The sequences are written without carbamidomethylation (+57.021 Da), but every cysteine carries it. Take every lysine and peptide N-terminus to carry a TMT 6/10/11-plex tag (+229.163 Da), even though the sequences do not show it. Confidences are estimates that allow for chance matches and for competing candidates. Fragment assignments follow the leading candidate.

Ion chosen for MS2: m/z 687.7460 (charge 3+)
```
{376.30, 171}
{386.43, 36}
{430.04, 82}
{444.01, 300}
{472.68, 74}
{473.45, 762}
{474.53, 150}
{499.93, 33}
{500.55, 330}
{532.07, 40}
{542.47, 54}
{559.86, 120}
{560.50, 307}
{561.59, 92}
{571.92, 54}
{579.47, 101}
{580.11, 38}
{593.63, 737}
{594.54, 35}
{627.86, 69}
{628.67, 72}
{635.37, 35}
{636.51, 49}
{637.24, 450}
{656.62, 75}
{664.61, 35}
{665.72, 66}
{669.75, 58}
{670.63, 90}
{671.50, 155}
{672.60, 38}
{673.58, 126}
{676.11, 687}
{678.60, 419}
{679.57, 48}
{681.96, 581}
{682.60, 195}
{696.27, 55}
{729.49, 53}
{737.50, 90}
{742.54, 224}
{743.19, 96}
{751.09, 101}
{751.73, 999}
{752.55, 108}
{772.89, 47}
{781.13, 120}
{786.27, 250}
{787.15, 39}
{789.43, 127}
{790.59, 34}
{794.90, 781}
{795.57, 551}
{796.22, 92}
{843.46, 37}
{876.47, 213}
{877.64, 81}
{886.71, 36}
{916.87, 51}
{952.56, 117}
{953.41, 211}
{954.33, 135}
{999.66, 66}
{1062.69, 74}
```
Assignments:
ion	m/z
y1	376.30
y2	473.45
y3	560.50
y5	789.43
y6	876.47
y7	1062.69
y7++	532.07
b4	886.71
b4++	444.01
b5	999.66
b5++	500.55
b6++	593.63
b7++	637.24
b9++	751.73
b10++	794.90
b11++	843.46
y3-H2O	542.47
y4-NH3	671.50
y8-H2O++	579.47
b2-H2O	682.60
b8-H2O++	678.60
b9-H2O++	742.54
y2 isotope	474.53
y3 isotope	561.59
y5 isotope	790.59
y6 isotope	877.64
ID: KLGELWSTQSPK (0.99)
Modifications: only the fixed ones | Elemental formula: C86[13C]12H160N19[15N]3O25 | Precursor mass error: -3.7 ppm | Intensity explained: 60% | Bond coverage: 7 of 11 | Taxon: Sparus aurata | Measured neutral mass: 2060.216 Da

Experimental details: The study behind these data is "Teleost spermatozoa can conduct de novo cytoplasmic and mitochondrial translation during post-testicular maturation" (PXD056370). The biological source of the sample is Sparus aurata. enzyme=trypsin. The spectra were recorded with CID fragmentation. Fragment masses are of low resolution, good to about 0.5 m/z.